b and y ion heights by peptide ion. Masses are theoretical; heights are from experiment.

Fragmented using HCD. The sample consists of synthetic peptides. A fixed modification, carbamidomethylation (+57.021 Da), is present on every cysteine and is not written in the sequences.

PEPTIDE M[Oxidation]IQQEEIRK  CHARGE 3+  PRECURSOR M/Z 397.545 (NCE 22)
147.11 [3.0] (y1);
208.65 [9.0] (y3^2);
261.13 [10.0] (b2);
273.17 [15.0] (y4^2);
303.21 [5.0] (y2);
337.70 [7.0] (y5^2);
389.19 [6.0] (b3);
401.72 [23.0] (y6^2);
416.30 [19.0] (y3);
465.75 [100.0] (y7^2);
517.24 [5.0] (b4);
522.30 [46.0] (y8^2);
545.34 [18.0] (y4);
646.29 [3.0] (b5);
674.38 [7.0] (y5);
802.44 [4.0] (y6)

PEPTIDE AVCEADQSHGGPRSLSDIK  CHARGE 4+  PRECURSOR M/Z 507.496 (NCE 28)
147.11 [21.7] (y1);
171.11 [30.9] (b2);
260.20 [100.0] (y2);
331.14 [7.2] (b3);
461.24 [1.0] (y13^3);
499.59 [4.1] (y14^3);
515.29 [12.4] (y10^2);
523.27 [17.5] (y15^3);
566.28 [12.4] (y16^3);
583.82 [10.3] (y11^2);
619.62 [99.0] (y17^3);
627.33 [15.5] (y12^2);
691.36 [11.3] (y13^2);
748.88 [23.7] (y14^2);
784.39 [56.7] (y15^2);
848.92 [9.3] (y16^2);
1029.57 [1.0] (y10)

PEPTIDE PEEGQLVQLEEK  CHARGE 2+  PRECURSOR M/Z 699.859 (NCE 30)
147.11 [23.0] (y1);
227.10 [100.0] (b2);
276.16 [26.0] (y2);
356.15 [44.0] (b3);
405.20 [20.0] (y3);
413.17 [12.0] (b4);
518.28 [42.0] (y4);
541.23 [26.0] (b5);
646.34 [58.0] (y5);
654.31 [28.0] (b6);
745.41 [51.0] (y6);
753.38 [19.0] (b7);
858.49 [48.0] (y7);
881.44 [16.0] (b8);
994.52 [7.0] (b9);
1043.57 [61.0] (y9);
1123.56 [9.0] (b10);
1172.62 [81.0] (y10);
1301.66 [33.0] (y11)

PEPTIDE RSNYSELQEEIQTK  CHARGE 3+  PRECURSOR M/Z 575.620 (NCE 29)
147.11 [6.0] (y1);
248.16 [9.0] (y2);
358.18 [4.0] (b3);
369.16 [2.0] (b6^2);
376.22 [11.0] (y3);
438.23 [1.0] (y7^2);
489.30 [14.0] (y4);
521.25 [18.0] (b4);
554.26 [3.0] (b9^2);
608.28 [13.0] (b5);
618.35 [18.0] (y5);
737.32 [100.0] (b6);
747.39 [44.0] (y6);
850.41 [27.0] (b7);
875.45 [21.0] (y7);
978.46 [8.0] (b8);
988.53 [5.0] (y8);
1107.51 [1.0] (b9);
1236.55 [1.0] (b10)

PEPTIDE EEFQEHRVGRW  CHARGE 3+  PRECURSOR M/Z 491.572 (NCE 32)
259.09 [6.0] (b2);
337.20 [9.0] (y5^2);
405.73 [48.0] (y6^2);
418.22 [4.0] (y3);
470.25 [48.0] (y7^2);
534.28 [65.0] (y8^2);
607.81 [100.0] (y9^2);
634.81 [4.0] (b10^2);
672.33 [19.0] (y10^2)

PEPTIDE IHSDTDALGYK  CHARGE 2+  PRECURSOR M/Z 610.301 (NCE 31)
147.11 [21.0] (y1);
251.15 [58.0] (b2);
310.18 [6.0] (y2);
338.18 [5.0] (b3);
367.20 [17.0] (y3);
480.28 [5.0] (y4);
551.32 [11.0] (y5);
553.76 [100.0] (y10^2);
554.26 [40.0] (b5);
666.35 [3.0] (y6);
669.28 [3.0] (b6);
740.32 [4.0] (b7);
767.39 [7.0] (y7);
882.42 [11.0] (y8);
910.43 [7.0] (b9);
969.45 [79.0] (y9);
1073.49 [3.0] (b10);
1106.51 [3.0] (y10)

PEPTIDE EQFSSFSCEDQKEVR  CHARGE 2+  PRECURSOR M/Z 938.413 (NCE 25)
175.12 [15.0] (y1);
258.11 [51.0] (b2);
274.19 [55.0] (y2);
403.23 [37.0] (y3);
531.32 [10.0] (y4);
659.38 [49.0] (y5);
692.81 [23.0] (y11^2);
736.33 [62.0] (y12^2);
774.41 [25.0] (y6);
809.86 [100.0] (y13^2);
873.89 [28.0] (y14^2);
903.45 [10.0] (y7);
1063.48 [27.0] (y8);
1150.52 [87.0] (y9);
1217.44 [11.0] (b10);
1297.58 [46.0] (y10);
1384.62 [27.0] (y11);
1471.65 [33.0] (y12)

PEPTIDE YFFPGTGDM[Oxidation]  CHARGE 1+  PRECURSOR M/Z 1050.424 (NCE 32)
166.05 [4.0] (y1);
281.08 [4.0] (y2);
311.14 [15.0] (b2);
338.10 [6.0] (y3);
439.15 [9.0] (y4);
458.21 [2.0] (b3);
496.17 [4.0] (y5);
593.22 [100.0] (y6);
740.29 [24.0] (y7)

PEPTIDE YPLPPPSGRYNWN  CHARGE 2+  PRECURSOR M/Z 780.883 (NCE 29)
261.12 [21.0] (b2);
374.21 [10.0] (b3);
471.26 [4.0] (b4);
497.23 [6.0] (y8^2);
545.76 [28.0] (y9^2);
594.28 [100.0] (y10^2);
650.83 [3.0] (y11^2);
993.45 [11.0] (y8);
1090.51 [22.0] (y9);
1187.56 [45.0] (y10);
1300.64 [7.0] (y11)

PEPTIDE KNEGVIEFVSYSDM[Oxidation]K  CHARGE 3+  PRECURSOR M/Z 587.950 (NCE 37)
147.11 [30.8] (y1);
294.15 [71.4] (y2);
372.19 [18.7] (b3);
385.71 [3.3] (b7^2);
409.18 [15.4] (y3);
429.21 [7.7] (b4);
459.24 [4.4] (b8^2);
496.21 [62.6] (y4);
528.28 [80.2] (b5);
641.36 [54.9] (b6);
659.27 [31.9] (y5);
746.30 [100.0] (y6);
770.40 [94.5] (b7);
845.37 [20.9] (y7);
917.47 [36.3] (b8);
992.44 [8.8] (y8)

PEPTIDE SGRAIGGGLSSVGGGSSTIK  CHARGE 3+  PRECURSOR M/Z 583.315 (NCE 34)
147.11 [7.0] (y1);
260.20 [6.0] (y2);
301.16 [1.0] (b3);
328.68 [4.0] (b8^2);
361.24 [4.0] (y3);
372.20 [2.0] (b4);
385.22 [7.0] (b9^2);
403.22 [2.0] (y9^2);
428.74 [6.0] (b10^2);
448.28 [4.0] (y4);
472.25 [2.0] (b11^2);
485.28 [5.0] (b5);
535.31 [3.0] (y5);
592.33 [7.0] (y6);
599.33 [4.0] (b7);
649.35 [19.0] (y7);
656.35 [51.0] (b8);
706.37 [100.0] (y8);
769.43 [23.0] (b9);
805.44 [13.0] (y9);
856.46 [8.0] (b10);
892.47 [8.0] (y10);
943.50 [16.0] (b11);
979.51 [6.0] (y11)